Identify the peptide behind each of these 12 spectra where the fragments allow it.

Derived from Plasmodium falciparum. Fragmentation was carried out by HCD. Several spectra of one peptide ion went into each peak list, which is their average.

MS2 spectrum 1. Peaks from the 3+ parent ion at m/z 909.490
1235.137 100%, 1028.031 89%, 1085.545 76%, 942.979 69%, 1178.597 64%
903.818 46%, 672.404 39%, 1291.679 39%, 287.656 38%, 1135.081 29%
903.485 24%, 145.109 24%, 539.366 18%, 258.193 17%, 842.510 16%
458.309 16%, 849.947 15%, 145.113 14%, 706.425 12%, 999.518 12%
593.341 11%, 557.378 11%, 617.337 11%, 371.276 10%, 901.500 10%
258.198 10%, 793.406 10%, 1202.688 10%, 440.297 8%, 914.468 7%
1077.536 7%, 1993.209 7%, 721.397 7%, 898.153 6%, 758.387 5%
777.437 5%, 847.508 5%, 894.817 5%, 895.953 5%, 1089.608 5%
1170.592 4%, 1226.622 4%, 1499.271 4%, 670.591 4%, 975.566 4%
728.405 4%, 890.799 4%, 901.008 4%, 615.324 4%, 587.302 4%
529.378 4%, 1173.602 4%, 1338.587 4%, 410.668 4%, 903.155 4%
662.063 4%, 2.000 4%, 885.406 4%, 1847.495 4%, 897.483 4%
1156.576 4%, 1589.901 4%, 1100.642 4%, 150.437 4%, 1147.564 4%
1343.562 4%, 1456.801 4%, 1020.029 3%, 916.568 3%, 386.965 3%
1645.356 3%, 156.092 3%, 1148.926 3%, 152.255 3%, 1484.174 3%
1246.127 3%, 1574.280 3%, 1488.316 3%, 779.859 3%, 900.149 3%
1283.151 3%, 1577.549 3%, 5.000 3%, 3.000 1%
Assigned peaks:
y4++: 287.656
y10: 1173.602
y10++: 587.302
y14++: 793.406
y15++: 849.947
y16++: 914.468
y17++: 942.979
y18++: 999.518
y19++: 1028.031
y20++: 1085.545
y21++: 1135.081
y22++: 1178.597
y23++: 1235.137
b1: 258.193
b2: 371.276
b3: 458.309
b4: 557.378
b5: 672.404
b7: 842.510
y10-NH3: 1156.576
y23-NH3++: 1226.622
b3-H2O: 440.297
b4-H2O: 539.366
a4: 529.378
parent-H2O+++: 903.485
parent-NH3+++: 903.818
tag ion: 145.109
Proposed sequence: [+144.1021]-ILSVDGIGEIANNLSALNVDENRR
Match confidence: confident, 99%
Other contenders: none
Modifications: an iTRAQ 4-plex tag on the N-terminus
Calculated monoisotopic mass: 2725.4481 Da
Cleavages seen: 12 of 23

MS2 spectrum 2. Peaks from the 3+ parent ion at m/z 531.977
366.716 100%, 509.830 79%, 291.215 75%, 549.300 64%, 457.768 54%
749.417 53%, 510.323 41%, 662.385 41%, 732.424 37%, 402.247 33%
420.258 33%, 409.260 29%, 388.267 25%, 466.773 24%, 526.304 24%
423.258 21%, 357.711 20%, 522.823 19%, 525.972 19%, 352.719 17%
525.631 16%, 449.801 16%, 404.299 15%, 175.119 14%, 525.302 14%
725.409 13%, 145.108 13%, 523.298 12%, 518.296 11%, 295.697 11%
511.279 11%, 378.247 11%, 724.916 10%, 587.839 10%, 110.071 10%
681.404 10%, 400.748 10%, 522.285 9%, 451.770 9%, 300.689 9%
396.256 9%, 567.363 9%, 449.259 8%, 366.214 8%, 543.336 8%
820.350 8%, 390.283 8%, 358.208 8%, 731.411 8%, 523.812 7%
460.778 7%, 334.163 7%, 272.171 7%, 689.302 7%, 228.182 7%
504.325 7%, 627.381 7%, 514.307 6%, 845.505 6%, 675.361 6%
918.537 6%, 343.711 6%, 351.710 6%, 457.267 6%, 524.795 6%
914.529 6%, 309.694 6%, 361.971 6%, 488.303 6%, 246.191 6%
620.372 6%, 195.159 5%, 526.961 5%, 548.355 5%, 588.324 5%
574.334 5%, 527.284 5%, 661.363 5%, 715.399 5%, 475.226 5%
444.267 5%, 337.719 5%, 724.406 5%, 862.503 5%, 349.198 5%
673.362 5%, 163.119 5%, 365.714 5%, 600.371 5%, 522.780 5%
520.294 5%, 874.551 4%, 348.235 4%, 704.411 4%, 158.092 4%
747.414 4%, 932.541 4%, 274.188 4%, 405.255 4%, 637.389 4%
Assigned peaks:
y1: 291.215
y2: 420.258
y3: 549.300
y4: 662.385
y5: 749.417
y6: 862.503
b3++: 309.694
b4: 732.424
b4++: 366.716
b5: 845.505
b5++: 423.258
b6: 932.541
b6++: 466.773
b8++: 587.839
y1-NH3: 274.188
y2-H2O: 402.247
y5-H2O: 731.411
b3-H2O: 600.371
b3-H2O++: 300.689
b4-NH3: 715.399
b4-H2O++: 357.711
b6-H2O: 914.529
b6-H2O++: 457.768
parent-H2O+++: 525.972
parent-NH3+++: 526.304
tag ion: 145.108
b4-H2O++ isotope: 358.208
Proposed sequence: [+144.1021]-K[+144.1021]NSNISIEEK[+144.1021]
Match confidence: confident, 99%
Other contenders: none
Modifications: an iTRAQ 4-plex tag on the N-terminus, an iTRAQ 4-plex tag on K1 and an iTRAQ 4-plex tag on K10
Calculated monoisotopic mass: 1592.9099 Da
Cleavages seen: 7 of 9

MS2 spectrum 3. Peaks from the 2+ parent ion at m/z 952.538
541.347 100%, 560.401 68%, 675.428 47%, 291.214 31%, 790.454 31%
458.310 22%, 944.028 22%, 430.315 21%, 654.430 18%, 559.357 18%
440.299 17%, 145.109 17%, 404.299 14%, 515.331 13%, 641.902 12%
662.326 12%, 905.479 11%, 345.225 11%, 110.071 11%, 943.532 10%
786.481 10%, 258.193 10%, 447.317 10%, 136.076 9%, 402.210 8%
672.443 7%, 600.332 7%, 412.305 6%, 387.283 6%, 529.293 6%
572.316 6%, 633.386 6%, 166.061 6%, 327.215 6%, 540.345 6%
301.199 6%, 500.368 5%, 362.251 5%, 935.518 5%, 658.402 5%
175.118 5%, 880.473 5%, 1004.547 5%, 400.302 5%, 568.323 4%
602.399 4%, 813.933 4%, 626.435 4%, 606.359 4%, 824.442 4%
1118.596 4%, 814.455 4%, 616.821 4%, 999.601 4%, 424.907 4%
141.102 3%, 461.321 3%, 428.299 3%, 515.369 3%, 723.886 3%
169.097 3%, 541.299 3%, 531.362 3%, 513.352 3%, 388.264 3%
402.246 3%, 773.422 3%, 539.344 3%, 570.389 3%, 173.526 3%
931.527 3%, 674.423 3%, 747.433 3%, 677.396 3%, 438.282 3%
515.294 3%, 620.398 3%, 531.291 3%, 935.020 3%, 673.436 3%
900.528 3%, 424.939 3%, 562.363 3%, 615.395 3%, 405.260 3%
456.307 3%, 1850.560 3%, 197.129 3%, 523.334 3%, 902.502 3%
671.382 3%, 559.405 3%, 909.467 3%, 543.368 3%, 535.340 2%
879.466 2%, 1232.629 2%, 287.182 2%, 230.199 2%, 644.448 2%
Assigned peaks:
y1: 175.118
y2: 447.317
y3: 560.401
y4: 675.428
y5: 790.454
y6: 905.479
y7: 1004.547
y8: 1118.596
y9: 1232.629
y9++: 616.821
y11++: 723.886
b1: 258.193
b2: 345.225
b3: 458.310
b4: 559.357
b5: 672.443
b6: 786.481
b7: 900.528
b8: 999.601
y3-NH3: 543.368
y4-NH3: 658.402
y5-NH3: 773.422
b2-H2O: 327.215
b3-H2O: 440.299
b4-H2O: 541.347
b5-H2O: 654.430
a1: 230.199
a3: 430.315
a4: 531.362
a5: 644.448
parent-H2O++: 943.532
parent-NH3++: 944.028
tag ion: 145.109
b5 isotope: 673.436
Proposed sequence: [+144.1021]-LSLTINNVDDDLK[+144.1021]R
Match confidence: confident, 99%
Other contenders: none
Modifications: an iTRAQ 4-plex tag on the N-terminus and an iTRAQ 4-plex tag on K13
Calculated monoisotopic mass: 1903.0618 Da
Cleavages seen: 13 of 13

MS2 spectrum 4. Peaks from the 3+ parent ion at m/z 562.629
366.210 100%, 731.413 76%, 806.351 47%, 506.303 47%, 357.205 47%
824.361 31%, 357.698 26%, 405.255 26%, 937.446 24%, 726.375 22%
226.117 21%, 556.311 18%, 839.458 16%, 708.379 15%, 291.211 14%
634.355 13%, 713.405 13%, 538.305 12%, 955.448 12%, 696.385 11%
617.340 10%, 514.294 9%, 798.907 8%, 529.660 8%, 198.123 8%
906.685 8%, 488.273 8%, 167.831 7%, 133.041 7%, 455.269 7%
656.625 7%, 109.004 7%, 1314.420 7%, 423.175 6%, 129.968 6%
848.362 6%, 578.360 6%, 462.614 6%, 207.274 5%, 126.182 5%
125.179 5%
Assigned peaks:
y1: 291.211
y2: 405.255
y3: 506.303
y4: 634.355
y5: 731.413
y5++: 366.210
b7: 955.448
y5-H2O: 713.405
y5-H2O++: 357.205
y5-NH3++: 357.698
b3-H3PO4: 455.269
b6-H2O: 824.361
b7-H2O: 937.446
internal PQ-CO: 198.123
internal PQ: 226.117
Proposed sequence: [+144.1021]-INT[+79.9663]TSTLPQTNK[+144.1021]
Match confidence: tentative, 60%
Other contenders: [+144.1021]-INTTS[+79.9663]TLPQTNK[+144.1021], doubtful, 20%; [+144.1021]-INTT[+79.9663]STLPQTNK[+144.1021], doubtful, 20%
The fragments leave the site open.

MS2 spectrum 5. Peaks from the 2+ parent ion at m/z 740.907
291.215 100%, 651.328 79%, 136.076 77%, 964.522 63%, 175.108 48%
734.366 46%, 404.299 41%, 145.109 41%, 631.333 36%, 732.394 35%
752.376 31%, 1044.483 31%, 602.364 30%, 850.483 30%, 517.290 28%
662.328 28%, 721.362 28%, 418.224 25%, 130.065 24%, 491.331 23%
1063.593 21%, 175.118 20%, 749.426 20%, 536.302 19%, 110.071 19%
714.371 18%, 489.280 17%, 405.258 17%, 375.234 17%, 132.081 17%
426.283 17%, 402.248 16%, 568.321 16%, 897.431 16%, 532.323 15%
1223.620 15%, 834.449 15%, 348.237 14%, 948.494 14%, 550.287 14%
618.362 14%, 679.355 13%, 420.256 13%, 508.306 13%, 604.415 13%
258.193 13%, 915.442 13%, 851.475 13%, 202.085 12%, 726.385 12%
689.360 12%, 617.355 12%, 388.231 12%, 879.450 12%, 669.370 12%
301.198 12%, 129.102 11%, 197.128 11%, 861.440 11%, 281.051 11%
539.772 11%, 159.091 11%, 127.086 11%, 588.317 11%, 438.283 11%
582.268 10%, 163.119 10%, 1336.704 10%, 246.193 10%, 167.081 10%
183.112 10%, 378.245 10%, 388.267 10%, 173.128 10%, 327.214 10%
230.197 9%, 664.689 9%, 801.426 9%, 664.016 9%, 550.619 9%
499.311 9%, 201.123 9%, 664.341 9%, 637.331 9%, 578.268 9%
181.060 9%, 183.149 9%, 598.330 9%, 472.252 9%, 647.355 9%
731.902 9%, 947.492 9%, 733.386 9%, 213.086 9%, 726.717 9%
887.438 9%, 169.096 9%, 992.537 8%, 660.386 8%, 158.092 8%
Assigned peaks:
y1: 175.118
y3: 375.234
y4: 489.280
y5: 602.364
y6: 749.426
y7: 850.483
y8: 964.522
y9: 1063.593
y10: 1223.620
b1: 258.193
b2: 418.224
b3: 517.290
b4: 631.333
b5: 732.394
b6: 879.450
b7: 992.537
y1-NH3: 158.092
y4-NH3: 472.252
y8-NH3: 947.492
b5-H2O: 714.371
b6-H2O: 861.440
a1: 230.197
parent-H2O++: 731.902
tag ion: 145.109
b5 isotope: 733.386
y7 isotope: 851.475
Proposed sequence: [+144.1021]-LC[+57.0215]VNTFLNSLR
Match confidence: confident, 99%
Other contenders: none
Modifications: an iTRAQ 4-plex tag on the N-terminus and carbamidomethylation on C2
Calculated monoisotopic mass: 1479.7990 Da
Cleavages seen: 9 of 10

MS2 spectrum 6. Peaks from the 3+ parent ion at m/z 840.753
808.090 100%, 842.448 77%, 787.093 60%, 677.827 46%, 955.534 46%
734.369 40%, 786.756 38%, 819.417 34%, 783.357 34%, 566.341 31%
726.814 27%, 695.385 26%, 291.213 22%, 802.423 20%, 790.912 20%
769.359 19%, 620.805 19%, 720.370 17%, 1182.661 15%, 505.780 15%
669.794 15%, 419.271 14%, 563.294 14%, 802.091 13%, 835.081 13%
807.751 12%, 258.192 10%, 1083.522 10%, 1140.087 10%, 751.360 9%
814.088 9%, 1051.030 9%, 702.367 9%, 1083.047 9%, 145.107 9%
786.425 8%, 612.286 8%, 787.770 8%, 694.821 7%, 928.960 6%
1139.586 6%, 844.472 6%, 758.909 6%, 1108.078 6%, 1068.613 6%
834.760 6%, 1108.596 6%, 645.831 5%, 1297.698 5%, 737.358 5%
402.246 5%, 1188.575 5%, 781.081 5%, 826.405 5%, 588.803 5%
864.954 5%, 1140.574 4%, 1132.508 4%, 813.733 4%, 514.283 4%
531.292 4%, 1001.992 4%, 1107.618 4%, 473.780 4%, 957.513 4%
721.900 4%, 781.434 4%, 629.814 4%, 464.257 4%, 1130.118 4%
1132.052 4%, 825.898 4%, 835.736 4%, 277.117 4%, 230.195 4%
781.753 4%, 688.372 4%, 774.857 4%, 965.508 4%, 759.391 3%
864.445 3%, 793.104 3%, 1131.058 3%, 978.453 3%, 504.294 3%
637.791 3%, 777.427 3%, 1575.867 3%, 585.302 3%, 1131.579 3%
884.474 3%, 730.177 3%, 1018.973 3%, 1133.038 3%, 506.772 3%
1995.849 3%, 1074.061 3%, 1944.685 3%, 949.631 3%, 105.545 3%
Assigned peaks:
y1: 291.213
y2: 419.271
y3: 566.341
y4: 695.385
y5: 842.448
y6: 955.534
y7: 1068.613
y8: 1182.661
y9: 1297.698
b1: 258.192
b5++: 464.257
b7++: 612.286
b8++: 669.794
b9++: 726.814
b10++: 783.357
y2-NH3: 402.246
y12-H3PO4++: 884.474
y15-H3PO4++: 1083.047
b6-H3PO4++: 505.780
b7-H3PO4++: 563.294
b8-H3PO4++: 620.805
b9-H3PO4++: 677.827
b10-H3PO4++: 734.369
b11-H3PO4++: 790.912
b12-H3PO4++: 864.445
b13-H3PO4++: 928.960
a1: 230.195
parent-H3PO4+++: 808.090
parent-CH4SO+++: 819.417
parent-NH3+++: 835.081
internal FE: 277.117
tag ion: 145.107
b12-H3PO4++ isotope: 864.954
Proposed sequence: [+144.1021]-IYSM[+15.9949]K[+144.1021]T[+79.9663]DDNIIFEFQK[+144.1021]
Match confidence: fairly confident, 95%
Other contenders: [+144.1021]-IYS[+79.9663]M[+15.9949]K[+144.1021]TDDNIIFEFQK[+144.1021], doubtful, 5%
The fragments leave the site open.
Modifications: an iTRAQ 4-plex tag on the N-terminus, oxidation on M4, an iTRAQ 4-plex tag on K5, phosphorylation on T6 and an iTRAQ 4-plex tag on K16
Calculated monoisotopic mass: 2519.2384 Da
Cleavages seen: 11 of 15

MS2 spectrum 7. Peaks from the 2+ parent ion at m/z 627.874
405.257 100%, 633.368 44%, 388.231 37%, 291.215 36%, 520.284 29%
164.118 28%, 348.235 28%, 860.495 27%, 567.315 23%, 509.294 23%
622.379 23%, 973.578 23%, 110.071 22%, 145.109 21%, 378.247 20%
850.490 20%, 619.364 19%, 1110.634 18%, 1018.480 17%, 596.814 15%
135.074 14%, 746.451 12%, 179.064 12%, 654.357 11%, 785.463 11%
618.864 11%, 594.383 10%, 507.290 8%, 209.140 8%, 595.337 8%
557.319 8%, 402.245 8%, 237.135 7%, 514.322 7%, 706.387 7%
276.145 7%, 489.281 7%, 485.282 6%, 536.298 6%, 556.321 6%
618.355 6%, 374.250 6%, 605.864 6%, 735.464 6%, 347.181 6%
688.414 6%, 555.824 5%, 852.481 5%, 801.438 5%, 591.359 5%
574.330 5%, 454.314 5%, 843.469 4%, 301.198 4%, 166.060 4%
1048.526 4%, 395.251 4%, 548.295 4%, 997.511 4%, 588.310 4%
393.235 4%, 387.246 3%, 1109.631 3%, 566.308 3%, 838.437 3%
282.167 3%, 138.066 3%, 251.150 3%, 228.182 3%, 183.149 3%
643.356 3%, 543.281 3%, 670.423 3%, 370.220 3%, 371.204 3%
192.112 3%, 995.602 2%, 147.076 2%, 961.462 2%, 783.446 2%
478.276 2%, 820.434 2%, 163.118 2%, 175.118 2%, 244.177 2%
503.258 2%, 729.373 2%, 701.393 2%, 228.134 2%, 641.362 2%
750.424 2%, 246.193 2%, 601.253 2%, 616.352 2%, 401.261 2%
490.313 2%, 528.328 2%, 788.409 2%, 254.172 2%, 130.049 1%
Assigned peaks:
y1: 291.215
y2: 405.257
y3: 520.284
y4: 633.368
y5: 746.451
y6: 860.495
y7: 973.578
b1: 282.167
b2: 395.251
b3: 509.294
b4: 622.379
b5: 735.464
b6: 850.490
y2-H2O: 387.246
y2-NH3: 388.231
y3-NH3: 503.258
y6-NH3: 843.469
a1: 254.172
a4: 594.383
parent-H2O++: 618.864
parent-NH3++: 619.364
internal LN: 228.134
H immonium: 110.071
tag ion: 145.109
Proposed sequence: [+144.1021]-HLNILDNK[+144.1021]
Match confidence: confident, 99%
Other contenders: none
Modifications: an iTRAQ 4-plex tag on the N-terminus and an iTRAQ 4-plex tag on K8
Calculated monoisotopic mass: 1253.7336 Da
Cleavages seen: 7 of 7

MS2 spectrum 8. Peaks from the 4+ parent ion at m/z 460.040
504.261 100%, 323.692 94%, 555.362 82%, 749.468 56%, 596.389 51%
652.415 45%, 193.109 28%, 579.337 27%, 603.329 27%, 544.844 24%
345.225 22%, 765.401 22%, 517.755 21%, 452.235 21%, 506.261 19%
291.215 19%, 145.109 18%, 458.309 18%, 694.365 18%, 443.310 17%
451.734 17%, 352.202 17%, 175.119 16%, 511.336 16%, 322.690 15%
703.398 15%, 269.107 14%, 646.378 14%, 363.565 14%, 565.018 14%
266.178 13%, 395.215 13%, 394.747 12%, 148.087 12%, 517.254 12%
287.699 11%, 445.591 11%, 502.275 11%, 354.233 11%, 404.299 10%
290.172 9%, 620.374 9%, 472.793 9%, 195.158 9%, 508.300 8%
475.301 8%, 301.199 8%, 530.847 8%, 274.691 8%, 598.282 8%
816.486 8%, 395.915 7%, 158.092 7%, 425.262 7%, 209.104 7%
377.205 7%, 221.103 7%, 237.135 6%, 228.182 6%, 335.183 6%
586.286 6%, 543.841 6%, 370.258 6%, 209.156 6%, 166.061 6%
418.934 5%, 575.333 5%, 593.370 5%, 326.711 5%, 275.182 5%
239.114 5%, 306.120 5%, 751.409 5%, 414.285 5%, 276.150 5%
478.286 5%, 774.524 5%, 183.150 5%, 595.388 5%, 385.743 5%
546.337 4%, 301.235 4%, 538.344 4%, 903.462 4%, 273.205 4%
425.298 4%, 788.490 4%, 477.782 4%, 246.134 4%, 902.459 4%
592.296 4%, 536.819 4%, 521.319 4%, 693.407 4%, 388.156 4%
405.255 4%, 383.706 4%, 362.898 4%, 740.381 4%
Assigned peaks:
y1: 175.119
y3: 345.225
y4: 458.309
y5: 555.362
y6: 652.415
y6++: 326.711
y7: 749.468
y8++: 511.336
y10++: 596.389
b1++: 209.156
b3++: 266.178
b4: 646.378
b4++: 323.692
b5: 703.398
b5++: 352.202
b6: 816.486
b7++: 544.844
b7+++: 363.565
b8++: 593.370
b8+++: 395.915
y1-NH3: 158.092
a6: 788.490
internal K[+144.1021]P: 370.258
internal PPPI: 405.255
internal GIK[+144.1021]: 443.310
tag ion: 145.109
Proposed sequence: [+144.1021]-K[+144.1021]GGDGIK[+144.1021]PPPIIGR
Match confidence: confident, 99%
Other contenders: none
Modifications: an iTRAQ 4-plex tag on the N-terminus, an iTRAQ 4-plex tag on K1 and an iTRAQ 4-plex tag on K7
Calculated monoisotopic mass: 1836.1311 Da
Cleavages seen: 11 of 13

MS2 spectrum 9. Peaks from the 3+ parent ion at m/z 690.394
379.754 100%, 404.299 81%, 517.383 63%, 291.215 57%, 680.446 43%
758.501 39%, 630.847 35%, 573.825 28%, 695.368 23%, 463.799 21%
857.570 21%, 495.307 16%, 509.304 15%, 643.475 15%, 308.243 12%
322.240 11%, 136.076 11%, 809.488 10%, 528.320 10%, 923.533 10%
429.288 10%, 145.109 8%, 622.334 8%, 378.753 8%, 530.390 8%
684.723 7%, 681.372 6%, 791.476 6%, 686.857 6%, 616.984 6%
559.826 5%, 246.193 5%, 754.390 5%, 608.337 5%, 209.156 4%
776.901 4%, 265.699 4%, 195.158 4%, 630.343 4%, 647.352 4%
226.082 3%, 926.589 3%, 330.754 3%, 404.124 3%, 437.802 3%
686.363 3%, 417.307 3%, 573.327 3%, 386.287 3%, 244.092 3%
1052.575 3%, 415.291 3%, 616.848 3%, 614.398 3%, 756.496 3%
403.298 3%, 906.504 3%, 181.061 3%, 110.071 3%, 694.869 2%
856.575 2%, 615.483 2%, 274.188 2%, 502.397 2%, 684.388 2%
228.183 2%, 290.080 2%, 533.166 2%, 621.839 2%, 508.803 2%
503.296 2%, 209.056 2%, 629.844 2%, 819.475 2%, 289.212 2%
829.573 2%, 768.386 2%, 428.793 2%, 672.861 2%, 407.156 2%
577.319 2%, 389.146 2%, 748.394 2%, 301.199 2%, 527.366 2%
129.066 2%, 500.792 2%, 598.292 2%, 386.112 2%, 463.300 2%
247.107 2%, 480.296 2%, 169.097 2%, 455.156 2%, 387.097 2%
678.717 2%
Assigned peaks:
y1: 291.215
y2: 404.299
y3: 517.383
y4: 680.446
y5: 809.488
y6: 923.533
y7: 1052.575
b1: 417.307
b1++: 209.156
b2: 530.390
b2++: 265.699
b3: 643.475
b3++: 322.240
b4: 758.501
b4++: 379.754
b5: 857.570
b5++: 429.288
b6++: 509.304
b7++: 573.825
b8++: 630.847
b9++: 695.368
b10++: 776.901
y1-NH3: 274.188
y2-H2O: 386.287
y5-H2O: 791.476
y6-NH3: 906.504
y8-NH3++: 598.292
b6-NH3++: 500.792
b8-H2O++: 621.839
b8-NH3++: 622.334
b9-H2O++: 686.363
b9-NH3++: 686.857
b10-NH3++: 768.386
a2: 502.397
a3: 615.483
a5: 829.573
parent-H2O+++: 684.388
parent-NH3+++: 684.723
internal EN-H2O: 226.082
internal EN: 244.092
internal C[+57.0215]E: 290.080
internal C[+57.0215]EN-H2O: 386.112
internal VC[+57.0215]E: 389.146
internal C[+57.0215]EN: 404.124
internal NEY: 407.156
internal C[+57.0215]ENE: 533.166
Y immonium: 136.076
tag ion: 145.109
Proposed sequence: [+144.1021]-K[+144.1021]LIDVC[+57.0215]ENEYLLK[+144.1021]
Match confidence: confident, 99%
Other contenders: none
Modifications: an iTRAQ 4-plex tag on the N-terminus, an iTRAQ 4-plex tag on K1, carbamidomethylation on C6 and an iTRAQ 4-plex tag on K13
Calculated monoisotopic mass: 2068.1604 Da
Cleavages seen: 12 of 12

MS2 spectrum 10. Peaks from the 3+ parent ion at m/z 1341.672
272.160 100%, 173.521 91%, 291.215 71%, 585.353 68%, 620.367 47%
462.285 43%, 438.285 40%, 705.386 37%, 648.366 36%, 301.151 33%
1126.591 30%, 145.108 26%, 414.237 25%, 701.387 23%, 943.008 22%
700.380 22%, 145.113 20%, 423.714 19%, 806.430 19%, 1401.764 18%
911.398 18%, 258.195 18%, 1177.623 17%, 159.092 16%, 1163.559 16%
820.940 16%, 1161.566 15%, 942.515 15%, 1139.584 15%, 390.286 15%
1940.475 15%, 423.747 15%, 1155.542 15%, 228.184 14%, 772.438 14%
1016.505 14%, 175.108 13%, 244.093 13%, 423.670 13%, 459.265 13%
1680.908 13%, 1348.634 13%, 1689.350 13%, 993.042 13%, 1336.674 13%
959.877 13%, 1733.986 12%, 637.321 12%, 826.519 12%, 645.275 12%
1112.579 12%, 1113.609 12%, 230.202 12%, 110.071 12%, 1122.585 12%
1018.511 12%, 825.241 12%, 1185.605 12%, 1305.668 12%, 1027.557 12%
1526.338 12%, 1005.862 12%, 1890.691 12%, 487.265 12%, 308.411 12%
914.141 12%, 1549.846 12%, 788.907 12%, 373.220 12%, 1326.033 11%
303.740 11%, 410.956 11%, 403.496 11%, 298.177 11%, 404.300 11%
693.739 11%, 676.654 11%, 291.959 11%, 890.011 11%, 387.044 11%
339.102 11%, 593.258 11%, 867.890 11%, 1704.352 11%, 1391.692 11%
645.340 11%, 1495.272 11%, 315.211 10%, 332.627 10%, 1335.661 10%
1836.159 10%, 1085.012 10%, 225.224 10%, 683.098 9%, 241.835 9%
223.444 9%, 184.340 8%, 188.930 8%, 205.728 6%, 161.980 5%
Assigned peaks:
y1: 291.215
y2: 438.285
y3: 585.353
y4: 700.380
y6: 942.515
y8: 1126.591
y15++: 1027.557
y23++: 1495.272
b1: 258.195
b3: 462.285
b4: 648.366
b5: 705.386
b6: 806.430
b10: 1163.559
b9-H2O: 1016.505
a1: 230.202
a4: 620.367
parent-H2O+++: 1335.661
internal SLA: 272.160
internal EK[+144.1021]NE: 645.340
W immonium: 159.092
tag ion: 145.108
Proposed sequence: [+144.1021]-LFGWGTGGNEFDENTSLAVIEK[+144.1021]NEPSEIDFFK[+144.1021]
Match confidence: fairly confident, 90%
Other contenders: none
Modifications: an iTRAQ 4-plex tag on the N-terminus, an iTRAQ 4-plex tag on K22 and an iTRAQ 4-plex tag on K32
Calculated monoisotopic mass: 4021.9951 Da
Cleavages seen: 14 of 31

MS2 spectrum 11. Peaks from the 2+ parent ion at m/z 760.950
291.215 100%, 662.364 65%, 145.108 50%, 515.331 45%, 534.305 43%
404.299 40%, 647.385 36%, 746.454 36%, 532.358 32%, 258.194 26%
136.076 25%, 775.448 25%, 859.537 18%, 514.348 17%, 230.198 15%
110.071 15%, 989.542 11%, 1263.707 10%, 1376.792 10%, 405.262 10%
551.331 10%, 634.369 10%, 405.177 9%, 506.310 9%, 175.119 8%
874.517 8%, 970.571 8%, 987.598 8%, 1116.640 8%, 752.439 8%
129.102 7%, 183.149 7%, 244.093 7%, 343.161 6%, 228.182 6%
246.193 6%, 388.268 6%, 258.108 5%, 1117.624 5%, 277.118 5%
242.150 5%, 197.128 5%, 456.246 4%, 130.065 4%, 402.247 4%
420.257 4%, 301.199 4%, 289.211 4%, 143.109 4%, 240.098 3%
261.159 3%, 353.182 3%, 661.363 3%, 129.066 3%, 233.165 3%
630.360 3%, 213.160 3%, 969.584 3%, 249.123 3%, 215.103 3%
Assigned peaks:
y1: 291.215
y2: 404.299
y3: 532.358
y4: 647.385
y5: 746.454
y6: 859.537
y7: 987.598
y8: 1116.640
y9: 1263.707
b1: 258.194
b2: 405.262
b3: 534.305
b4: 662.364
b5: 775.448
b6: 874.517
b7: 989.542
y3-H2O: 514.348
y3-NH3: 515.331
y4-NH3: 630.360
y7-H2O: 969.584
y7-NH3: 970.571
a1: 230.198
a3: 506.310
a4: 634.369
parent-NH3++: 752.439
internal IV: 213.160
internal VD: 215.103
internal EQ-H2O: 240.098
internal QI: 242.150
internal DQ: 244.093
internal FE-CO: 249.123
internal EQ: 258.108
internal FE: 277.118
internal VDQ: 343.161
internal FEQ: 405.177
internal QIVD: 456.246
tag ion: 145.108
y8 isotope: 1117.624
Proposed sequence: [+144.1021]-LFEQIVDQIK[+144.1021]
Match confidence: confident, 99%
Other contenders: none
Modifications: an iTRAQ 4-plex tag on the N-terminus and an iTRAQ 4-plex tag on K10
Calculated monoisotopic mass: 1519.8854 Da
Cleavages seen: 9 of 9

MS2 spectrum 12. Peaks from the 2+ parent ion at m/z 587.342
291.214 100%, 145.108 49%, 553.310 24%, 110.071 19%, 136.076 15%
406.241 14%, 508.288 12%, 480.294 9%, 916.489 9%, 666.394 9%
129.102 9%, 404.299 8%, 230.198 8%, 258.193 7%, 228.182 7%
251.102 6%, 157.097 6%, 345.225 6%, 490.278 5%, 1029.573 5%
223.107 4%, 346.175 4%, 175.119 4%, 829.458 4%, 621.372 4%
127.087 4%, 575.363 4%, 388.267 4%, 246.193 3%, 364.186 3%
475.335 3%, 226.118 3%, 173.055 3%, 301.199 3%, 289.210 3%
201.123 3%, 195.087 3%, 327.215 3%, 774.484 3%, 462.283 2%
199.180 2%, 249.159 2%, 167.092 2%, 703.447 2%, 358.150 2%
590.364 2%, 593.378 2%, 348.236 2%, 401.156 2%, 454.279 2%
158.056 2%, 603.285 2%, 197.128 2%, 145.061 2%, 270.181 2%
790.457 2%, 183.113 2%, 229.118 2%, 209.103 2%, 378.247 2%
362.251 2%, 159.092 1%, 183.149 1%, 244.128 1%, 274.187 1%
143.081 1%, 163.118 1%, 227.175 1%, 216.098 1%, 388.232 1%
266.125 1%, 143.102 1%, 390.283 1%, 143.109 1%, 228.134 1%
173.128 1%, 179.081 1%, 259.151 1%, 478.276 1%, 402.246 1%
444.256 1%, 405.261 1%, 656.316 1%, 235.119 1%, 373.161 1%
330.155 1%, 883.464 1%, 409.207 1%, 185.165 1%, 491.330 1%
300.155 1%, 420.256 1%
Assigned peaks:
y1: 291.214
y2: 406.241
y3: 553.310
y4: 666.394
y5: 829.458
y6: 916.489
b1: 258.193
b2: 345.225
b3: 508.288
b4: 621.372
b6: 883.464
y1-NH3: 274.187
y2-H2O: 388.232
b2-H2O: 327.215
b3-H2O: 490.278
a1: 230.198
a3: 480.294
a4: 593.378
internal SY-CO: 223.107
internal SY: 251.102
internal SYI-H2O: 346.175
internal SYI: 364.186
Y immonium: 136.076
tag ion: 145.108
Proposed sequence: [+144.1021]-ISYIFDK[+144.1021]
Match confidence: confident, 99%
Other contenders: none
Modifications: an iTRAQ 4-plex tag on the N-terminus and an iTRAQ 4-plex tag on K7
Calculated monoisotopic mass: 1172.6685 Da
Cleavages seen: 6 of 6